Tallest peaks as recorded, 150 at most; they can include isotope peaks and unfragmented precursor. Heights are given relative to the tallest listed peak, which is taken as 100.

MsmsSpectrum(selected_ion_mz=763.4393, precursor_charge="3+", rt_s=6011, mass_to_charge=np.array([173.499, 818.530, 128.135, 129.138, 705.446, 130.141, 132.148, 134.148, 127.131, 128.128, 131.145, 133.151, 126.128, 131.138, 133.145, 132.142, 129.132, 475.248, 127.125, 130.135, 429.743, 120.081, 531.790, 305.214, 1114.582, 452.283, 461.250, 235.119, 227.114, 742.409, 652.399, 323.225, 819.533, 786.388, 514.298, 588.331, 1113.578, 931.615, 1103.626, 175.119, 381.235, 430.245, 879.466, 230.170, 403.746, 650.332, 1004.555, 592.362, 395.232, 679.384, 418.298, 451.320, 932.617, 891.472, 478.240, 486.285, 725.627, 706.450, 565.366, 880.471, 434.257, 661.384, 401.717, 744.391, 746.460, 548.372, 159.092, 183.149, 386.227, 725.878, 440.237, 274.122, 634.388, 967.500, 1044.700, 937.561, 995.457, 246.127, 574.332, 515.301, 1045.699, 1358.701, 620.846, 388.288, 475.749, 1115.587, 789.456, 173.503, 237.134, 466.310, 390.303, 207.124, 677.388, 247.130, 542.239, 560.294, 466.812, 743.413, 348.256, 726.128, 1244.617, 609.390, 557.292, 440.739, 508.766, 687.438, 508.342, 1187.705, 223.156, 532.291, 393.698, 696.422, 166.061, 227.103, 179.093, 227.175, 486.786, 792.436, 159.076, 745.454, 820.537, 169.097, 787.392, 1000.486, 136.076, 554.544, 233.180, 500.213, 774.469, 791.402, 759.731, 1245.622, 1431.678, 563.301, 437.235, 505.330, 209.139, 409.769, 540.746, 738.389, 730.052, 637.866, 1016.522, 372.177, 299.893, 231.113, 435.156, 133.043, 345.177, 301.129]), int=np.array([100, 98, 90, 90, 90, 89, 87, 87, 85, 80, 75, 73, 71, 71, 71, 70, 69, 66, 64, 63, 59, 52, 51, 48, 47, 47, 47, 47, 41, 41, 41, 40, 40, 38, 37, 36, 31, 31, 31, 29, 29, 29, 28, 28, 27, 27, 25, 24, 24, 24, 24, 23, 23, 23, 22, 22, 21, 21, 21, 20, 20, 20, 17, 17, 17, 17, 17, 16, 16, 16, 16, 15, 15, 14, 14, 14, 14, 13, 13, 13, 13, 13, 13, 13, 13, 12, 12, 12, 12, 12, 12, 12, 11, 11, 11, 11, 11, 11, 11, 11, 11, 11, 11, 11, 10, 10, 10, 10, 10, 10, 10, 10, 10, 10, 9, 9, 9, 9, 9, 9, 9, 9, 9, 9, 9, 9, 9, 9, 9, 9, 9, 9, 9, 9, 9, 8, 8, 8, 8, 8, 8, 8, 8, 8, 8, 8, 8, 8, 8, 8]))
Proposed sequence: [+304.2071]-LSSLIILMPHHVEPLER - very high
Modified residues: a TMTpro tag on the N-terminus
Elemental formula: C98[13C]7H175N25[15N]2O27S
Precursor mass error: -3.8 ppm
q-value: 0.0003
Protein: Serpin H1 (Serpinh1, P29457)
Location: 263-279
Order taken from the database: V12-E13, P14-E16
Interpreted peaks:
ion	m/z
reporter ion	126.128
reporter ion	127.125
reporter ion	127.131
reporter ion	128.128
reporter ion	128.135
reporter ion	129.132
reporter ion	129.138
reporter ion	130.135
reporter ion	130.141
reporter ion	131.138
reporter ion	131.145
reporter ion	132.142
reporter ion	132.148
reporter ion	133.145
reporter ion	133.151
reporter ion	134.148
y1	175.119
tag ion	305.214
PHH internal	372.177
a1	390.303
b1	418.298
y7^2+	440.237
y7^2+ isotope	440.739
b2	505.330
y8^2+	508.766
y4	514.298
y4 isotope	515.301
y9^2+	557.292
b3	592.362
b4-H2O	687.438
b10-H2O^2+	696.422
b4	705.446
b4 isotope	706.450
y6	742.409
y6 isotope	743.413
y13^2+	792.436
b5	818.530
b5 isotope	819.533
b5 2nd isotope	820.537
y7	879.466
y7 isotope	880.471
b6	931.615
b6 isotope	932.617
y8	1016.522
b7	1044.700
b7 isotope	1045.699
y9	1113.578
y10	1244.617
y10 isotope	1245.622
Probable second peptide in the scan: [+304.2071]-EEVASALVHILQSTGK[+304.2071] (3+), giving y1 451.320, y2 508.342, b2 563.301, y3 609.390, b6 891.472, y6 937.561, b7 1004.555, b8 1103.626, y8 1187.705

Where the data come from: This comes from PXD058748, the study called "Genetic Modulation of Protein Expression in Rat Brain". Sampled organism(s): Rattus norvegicus. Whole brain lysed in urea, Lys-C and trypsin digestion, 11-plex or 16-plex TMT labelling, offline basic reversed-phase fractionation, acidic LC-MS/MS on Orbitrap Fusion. Digestion was done with trypsin. The instrument was Orbitrap Fusion, and the fragmentation method was HCD.